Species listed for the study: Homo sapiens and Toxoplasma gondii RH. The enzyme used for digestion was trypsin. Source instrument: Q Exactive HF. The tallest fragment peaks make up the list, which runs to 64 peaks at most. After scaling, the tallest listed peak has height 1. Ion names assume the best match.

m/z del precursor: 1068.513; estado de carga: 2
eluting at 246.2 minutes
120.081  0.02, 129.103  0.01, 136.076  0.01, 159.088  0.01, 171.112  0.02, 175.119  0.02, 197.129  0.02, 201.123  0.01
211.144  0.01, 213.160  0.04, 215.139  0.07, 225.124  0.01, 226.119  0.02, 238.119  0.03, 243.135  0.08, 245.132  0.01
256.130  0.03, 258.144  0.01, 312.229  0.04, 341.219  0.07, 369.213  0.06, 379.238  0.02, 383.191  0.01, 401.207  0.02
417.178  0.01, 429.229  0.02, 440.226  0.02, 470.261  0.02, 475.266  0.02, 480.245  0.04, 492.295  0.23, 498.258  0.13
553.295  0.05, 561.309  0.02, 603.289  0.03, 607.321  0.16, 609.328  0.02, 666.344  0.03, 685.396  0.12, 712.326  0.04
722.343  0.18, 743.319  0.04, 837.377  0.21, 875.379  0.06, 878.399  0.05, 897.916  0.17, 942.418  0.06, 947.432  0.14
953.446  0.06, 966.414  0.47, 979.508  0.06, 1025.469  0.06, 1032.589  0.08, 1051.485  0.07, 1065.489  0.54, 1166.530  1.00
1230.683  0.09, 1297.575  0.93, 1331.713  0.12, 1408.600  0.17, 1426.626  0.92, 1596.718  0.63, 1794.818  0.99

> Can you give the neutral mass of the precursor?
2135.011 Da, from (m/z − 1.00728) × 2.

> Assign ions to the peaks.
120.08  Imm-F
171.11  int GL
175.12  y1
197.13  int VP
201.12  int TV
213.16  int LV
215.14  a2
225.12  b2-H2O
238.12  int PTG-H2O
243.14  b2
256.13  int PTG
369.21  int PTGL
475.27  y4-NH3
492.30  y4
498.26  int PTGLE
607.32  y5
722.34  y6
837.38  y7
897.92  y16^2
947.43  y17^2
966.41  y8
1065.49  y9
1166.53  y10
1297.58  y11
1408.60  y12-H2O
1426.63  y12
1596.72  y14
1794.82  y16

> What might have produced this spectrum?
ELVPTGLEMTVEDDDGLFR
Assignment confidence: 99%